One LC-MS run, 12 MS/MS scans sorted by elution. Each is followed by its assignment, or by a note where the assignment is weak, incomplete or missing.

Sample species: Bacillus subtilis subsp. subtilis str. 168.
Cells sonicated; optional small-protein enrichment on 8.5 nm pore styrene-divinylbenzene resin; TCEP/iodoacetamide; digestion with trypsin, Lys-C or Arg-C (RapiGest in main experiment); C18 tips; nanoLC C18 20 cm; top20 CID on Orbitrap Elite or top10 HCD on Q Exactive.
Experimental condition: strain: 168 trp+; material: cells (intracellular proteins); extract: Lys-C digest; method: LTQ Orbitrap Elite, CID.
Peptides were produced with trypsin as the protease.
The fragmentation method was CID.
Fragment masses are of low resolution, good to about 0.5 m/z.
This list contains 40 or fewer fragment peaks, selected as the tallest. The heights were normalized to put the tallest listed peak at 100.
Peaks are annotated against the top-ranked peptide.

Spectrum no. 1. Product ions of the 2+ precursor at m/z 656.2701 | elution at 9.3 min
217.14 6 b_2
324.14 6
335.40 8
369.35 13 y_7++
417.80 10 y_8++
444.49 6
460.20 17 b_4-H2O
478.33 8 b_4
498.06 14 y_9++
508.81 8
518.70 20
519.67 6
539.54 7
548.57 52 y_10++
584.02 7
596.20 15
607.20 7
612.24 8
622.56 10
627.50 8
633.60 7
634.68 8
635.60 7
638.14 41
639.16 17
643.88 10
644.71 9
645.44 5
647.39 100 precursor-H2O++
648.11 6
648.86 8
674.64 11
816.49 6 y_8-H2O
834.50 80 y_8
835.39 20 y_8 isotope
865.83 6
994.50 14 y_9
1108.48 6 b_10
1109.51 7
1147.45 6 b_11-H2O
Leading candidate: SETC(cam)PSC(cam)QGTGK
ID confidence: 0.85
Share of listed intensity explained: 58%; From protein: Uncharacterized protein YuiA (yuiA, O32110)

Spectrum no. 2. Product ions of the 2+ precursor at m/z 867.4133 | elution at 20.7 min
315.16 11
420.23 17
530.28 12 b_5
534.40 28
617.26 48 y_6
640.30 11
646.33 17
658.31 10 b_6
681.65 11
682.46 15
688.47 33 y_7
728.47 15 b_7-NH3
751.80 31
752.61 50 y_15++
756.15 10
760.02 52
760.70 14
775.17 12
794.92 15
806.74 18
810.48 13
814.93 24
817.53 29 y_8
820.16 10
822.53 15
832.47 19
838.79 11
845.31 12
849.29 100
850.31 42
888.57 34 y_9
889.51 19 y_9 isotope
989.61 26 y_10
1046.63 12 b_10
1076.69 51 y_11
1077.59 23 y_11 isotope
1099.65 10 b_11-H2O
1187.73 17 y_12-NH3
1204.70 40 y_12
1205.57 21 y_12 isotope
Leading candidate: TEAQ(deam)VQSTAEAGQDVAK
ID confidence: 0.90
Share of listed intensity explained: 47%; From protein: Dihydrolipoyllysine-residue acetyltransferase component of pyruvate dehydrogenase complex (pdhC, P21883)

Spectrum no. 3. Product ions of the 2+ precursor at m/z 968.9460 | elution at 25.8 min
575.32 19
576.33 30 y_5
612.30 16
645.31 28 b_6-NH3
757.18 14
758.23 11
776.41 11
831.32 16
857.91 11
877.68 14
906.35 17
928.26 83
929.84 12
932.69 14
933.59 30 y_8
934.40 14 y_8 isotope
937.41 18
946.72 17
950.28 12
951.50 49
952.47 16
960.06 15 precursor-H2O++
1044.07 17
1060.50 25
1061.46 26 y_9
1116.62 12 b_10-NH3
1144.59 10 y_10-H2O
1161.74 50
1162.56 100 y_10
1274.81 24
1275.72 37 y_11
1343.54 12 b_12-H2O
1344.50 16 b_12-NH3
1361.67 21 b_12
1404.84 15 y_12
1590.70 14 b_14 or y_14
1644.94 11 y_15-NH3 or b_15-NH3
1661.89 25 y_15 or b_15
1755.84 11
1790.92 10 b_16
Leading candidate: QM(ox)AGEEITQEEVTQAQ(deam)K
ID confidence: 0.55
Other possibilities: QM(ox)AGEEITQEEVTQ(deam)AQK, probability 0.40
The peaks do not settle the modification site.
From protein: UPF0342 protein YheA (yheA, O07542)

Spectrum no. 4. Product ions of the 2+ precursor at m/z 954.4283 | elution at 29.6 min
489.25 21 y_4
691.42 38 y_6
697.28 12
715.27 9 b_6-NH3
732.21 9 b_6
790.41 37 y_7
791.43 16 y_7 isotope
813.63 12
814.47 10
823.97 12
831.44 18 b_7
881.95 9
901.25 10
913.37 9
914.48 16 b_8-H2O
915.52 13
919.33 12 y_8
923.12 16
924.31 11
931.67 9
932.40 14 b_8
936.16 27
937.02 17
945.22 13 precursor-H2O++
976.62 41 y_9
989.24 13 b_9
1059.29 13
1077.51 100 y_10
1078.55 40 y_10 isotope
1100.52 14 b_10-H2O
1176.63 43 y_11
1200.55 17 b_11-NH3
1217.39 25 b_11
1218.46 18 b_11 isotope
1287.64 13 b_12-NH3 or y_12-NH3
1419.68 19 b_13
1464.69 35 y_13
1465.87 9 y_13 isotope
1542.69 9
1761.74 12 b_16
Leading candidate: PNMTC(cam)QVTGEVSDDNLK
ID confidence: 0.98
Share of listed intensity explained: 76%; From protein: Transition state regulatory protein AbrB (abrB, P08874)

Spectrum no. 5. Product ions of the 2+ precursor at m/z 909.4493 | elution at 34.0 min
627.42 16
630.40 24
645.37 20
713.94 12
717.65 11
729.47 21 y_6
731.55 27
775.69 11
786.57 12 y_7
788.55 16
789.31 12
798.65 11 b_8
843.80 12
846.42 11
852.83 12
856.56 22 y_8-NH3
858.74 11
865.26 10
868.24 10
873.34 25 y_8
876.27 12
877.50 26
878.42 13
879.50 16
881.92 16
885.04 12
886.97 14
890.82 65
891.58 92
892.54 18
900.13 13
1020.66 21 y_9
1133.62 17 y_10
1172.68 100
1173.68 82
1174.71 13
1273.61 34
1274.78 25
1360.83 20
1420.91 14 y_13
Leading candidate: GIQVGTEIM(ox)SGPE(cam)ADIK
ID confidence: 0.20
Other possibilities: GIQVGTEIM(ox)SGPEAD(cam)IK, probability 0.15
The peaks do not settle the modification site.

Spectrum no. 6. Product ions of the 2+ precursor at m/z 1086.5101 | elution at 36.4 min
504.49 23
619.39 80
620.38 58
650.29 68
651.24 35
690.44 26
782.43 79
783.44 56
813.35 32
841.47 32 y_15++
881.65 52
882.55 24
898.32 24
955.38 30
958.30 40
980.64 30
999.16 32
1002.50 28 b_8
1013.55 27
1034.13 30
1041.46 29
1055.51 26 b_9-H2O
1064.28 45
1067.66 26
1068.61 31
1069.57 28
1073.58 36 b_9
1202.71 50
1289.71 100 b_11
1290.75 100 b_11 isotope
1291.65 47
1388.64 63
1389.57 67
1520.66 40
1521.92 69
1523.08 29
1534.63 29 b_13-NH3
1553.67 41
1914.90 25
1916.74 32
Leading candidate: MTWAIRWGADTMMDLSTGK at M+1
ID confidence: 0.55

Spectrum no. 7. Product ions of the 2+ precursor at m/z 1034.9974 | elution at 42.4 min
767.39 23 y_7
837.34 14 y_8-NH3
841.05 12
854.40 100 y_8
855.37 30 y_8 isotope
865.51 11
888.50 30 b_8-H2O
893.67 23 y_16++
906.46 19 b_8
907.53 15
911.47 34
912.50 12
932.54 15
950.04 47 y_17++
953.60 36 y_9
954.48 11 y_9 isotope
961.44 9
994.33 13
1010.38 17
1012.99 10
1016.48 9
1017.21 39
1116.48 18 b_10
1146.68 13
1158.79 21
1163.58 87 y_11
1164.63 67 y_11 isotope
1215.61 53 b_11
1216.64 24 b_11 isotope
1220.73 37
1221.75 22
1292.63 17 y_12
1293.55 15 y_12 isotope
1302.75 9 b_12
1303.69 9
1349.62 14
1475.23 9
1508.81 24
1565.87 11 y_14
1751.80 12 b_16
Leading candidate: GILGYSE(cam)EPLVSGDYNGNK
ID confidence: 0.35
Other possibilities: GILGYSEE(cam)PLVSGDYNGNK, probability 0.35
The peaks do not settle the modification site.

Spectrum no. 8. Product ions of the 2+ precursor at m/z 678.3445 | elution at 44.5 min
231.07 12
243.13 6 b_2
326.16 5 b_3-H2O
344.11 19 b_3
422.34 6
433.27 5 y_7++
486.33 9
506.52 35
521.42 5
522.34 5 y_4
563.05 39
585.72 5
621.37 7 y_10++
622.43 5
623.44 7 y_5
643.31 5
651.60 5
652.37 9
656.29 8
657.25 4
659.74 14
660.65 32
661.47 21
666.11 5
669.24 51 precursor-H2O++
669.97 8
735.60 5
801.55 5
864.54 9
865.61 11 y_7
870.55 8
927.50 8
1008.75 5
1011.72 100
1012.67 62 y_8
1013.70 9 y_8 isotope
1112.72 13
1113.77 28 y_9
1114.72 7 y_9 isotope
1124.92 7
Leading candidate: NQTFELTVFQ(deam)K
ID confidence: 0.30
Other possibilities: NQ(deam)TFELTVFQK, probability 0.05
The peaks do not settle the modification site.

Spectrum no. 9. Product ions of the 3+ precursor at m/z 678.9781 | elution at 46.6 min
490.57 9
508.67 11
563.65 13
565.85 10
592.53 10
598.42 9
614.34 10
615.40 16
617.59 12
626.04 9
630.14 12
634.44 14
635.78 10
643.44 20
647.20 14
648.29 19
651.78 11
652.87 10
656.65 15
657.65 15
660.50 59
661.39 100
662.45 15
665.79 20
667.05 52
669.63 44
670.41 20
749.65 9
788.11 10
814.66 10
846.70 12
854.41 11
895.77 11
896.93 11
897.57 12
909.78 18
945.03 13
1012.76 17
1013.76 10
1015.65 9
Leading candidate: unidentified

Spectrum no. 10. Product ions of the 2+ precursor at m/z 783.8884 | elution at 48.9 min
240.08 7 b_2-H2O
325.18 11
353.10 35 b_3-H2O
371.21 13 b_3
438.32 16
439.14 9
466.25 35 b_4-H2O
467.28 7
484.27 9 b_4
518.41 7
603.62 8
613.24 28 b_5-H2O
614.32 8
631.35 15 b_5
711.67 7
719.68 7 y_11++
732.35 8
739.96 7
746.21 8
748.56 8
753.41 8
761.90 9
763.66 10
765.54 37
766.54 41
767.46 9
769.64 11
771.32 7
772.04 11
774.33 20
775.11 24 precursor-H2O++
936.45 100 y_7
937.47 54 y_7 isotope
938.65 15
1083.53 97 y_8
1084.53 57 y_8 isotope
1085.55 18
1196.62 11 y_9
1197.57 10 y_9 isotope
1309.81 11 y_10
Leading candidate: EQLIFPEIDYD(cam)K
ID confidence: 0.30

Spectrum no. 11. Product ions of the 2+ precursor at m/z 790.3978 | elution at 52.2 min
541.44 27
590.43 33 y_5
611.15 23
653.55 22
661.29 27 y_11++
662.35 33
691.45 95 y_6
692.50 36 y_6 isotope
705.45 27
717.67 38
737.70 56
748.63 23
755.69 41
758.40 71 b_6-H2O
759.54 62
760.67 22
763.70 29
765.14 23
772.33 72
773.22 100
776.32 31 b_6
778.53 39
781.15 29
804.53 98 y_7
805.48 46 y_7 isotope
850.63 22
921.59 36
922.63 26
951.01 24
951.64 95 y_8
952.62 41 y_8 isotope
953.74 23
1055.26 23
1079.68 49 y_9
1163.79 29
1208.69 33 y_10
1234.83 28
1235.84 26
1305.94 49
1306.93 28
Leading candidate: EEIEQFLTD(cam)SLAK
ID confidence: 0.60
Other possibilities: EEIEQFLTDSLAK(cam), probability 0.10
The peaks do not settle the modification site.

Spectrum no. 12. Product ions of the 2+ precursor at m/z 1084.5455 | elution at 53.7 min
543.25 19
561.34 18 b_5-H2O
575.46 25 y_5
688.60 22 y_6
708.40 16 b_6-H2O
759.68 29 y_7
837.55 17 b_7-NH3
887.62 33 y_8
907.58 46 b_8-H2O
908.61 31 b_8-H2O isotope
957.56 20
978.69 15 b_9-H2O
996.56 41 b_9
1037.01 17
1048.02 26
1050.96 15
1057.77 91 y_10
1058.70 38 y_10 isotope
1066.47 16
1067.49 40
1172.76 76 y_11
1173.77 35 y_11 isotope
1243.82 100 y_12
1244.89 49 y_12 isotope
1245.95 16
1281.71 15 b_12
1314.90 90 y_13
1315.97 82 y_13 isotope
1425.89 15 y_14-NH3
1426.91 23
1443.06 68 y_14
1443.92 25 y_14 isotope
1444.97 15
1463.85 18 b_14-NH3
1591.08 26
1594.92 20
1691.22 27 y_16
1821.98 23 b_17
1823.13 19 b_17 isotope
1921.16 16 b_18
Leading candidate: EGYQTFQAAN(deam)GLQALDIVTK
ID confidence: 0.95
Share of listed intensity explained: 81%; From protein: Sporulation initiation phosphotransferase F (spo0F, P06628)